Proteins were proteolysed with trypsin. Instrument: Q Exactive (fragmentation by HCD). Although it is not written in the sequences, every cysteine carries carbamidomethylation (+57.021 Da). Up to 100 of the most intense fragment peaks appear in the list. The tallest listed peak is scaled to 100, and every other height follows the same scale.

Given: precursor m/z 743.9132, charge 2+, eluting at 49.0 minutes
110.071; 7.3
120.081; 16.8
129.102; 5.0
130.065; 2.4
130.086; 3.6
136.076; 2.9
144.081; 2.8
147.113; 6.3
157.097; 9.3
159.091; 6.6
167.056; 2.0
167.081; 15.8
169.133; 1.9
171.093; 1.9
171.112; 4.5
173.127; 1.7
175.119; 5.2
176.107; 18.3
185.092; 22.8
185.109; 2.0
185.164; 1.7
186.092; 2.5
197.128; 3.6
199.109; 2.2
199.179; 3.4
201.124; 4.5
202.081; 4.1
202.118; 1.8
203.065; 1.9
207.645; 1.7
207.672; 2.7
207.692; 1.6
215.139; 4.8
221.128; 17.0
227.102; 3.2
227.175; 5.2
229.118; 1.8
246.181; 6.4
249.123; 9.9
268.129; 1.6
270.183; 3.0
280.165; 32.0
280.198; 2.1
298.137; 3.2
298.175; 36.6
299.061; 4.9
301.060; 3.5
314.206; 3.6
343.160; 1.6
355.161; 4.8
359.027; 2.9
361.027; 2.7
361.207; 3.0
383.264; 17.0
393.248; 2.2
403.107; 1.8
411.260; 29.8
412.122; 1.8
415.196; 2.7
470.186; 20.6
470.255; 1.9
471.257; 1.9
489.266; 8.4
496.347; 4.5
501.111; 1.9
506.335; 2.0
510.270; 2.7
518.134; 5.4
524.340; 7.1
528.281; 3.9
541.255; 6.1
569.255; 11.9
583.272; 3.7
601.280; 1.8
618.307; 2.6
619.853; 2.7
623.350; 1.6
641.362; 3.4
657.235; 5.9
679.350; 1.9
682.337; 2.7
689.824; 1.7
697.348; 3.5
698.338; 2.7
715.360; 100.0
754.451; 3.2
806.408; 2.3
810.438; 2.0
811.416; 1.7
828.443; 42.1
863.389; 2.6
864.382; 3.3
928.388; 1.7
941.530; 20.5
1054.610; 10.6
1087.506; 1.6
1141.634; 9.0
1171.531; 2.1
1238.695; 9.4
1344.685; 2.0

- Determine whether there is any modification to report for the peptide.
  No modifications to list.

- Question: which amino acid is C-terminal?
  Lysine, written K.

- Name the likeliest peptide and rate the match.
  FTPSLIIPEQDVK [99%]

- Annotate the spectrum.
  120.081 (imm F) | 129.102 (y1-H2O) | 130.086 (y1-NH3) | 147.113 (y1) | 157.097 (int PS-CO) | 167.081 (int PS-H2O) | 173.127 (int SL-CO) | 185.092 (int PS) | 199.179 (int LI-CO) | 201.124 (int SL) | 221.128 (a2) | 227.102 (int PE) | 227.175 (int LI) | 246.181 (y2) | 249.123 (b2) | 280.165 (int PSL-H2O) | 298.175 (int PSL) | 314.206 (int SLI) | 343.160 (int QDV) | 355.161 (int PEQ) | 361.207 (y3) | 411.260 (int PSLI) | 415.196 (b4-H2O) | 470.186 (int PEQD) | 471.257 (y4-H2O) | 489.266 (y4) | 524.340 (int PSLII) | 528.281 (b5-H2O) | 569.255 (int PEQDV) | 601.280 (y5-NH3) | 618.307 (y5) | 619.853 (y11++) | 641.362 (b6-H2O) | 697.348 (y6-H2O) | 698.338 (y6-NH3) | 715.360 (y6) | 754.451 (b7-H2O) | 810.438 (y7-H2O) | 811.416 (y7-NH3) | 828.443 (y7) | 941.530 (y8) | 1054.610 (y9) | 1141.634 (y10) | 1238.695 (y11)

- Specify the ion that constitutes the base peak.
  The ion observed at m/z 715.360 is y6. It represents the last 6 residues (PEQDVK), charge 1+.

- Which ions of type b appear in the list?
  b2.

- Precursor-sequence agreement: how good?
  The mass error is +2.7 ppm, as the calculated m/z is 743.9112.

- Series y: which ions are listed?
  y1, y2, y3, y4, y5, y6, y7, y8, y9, y10 and y11.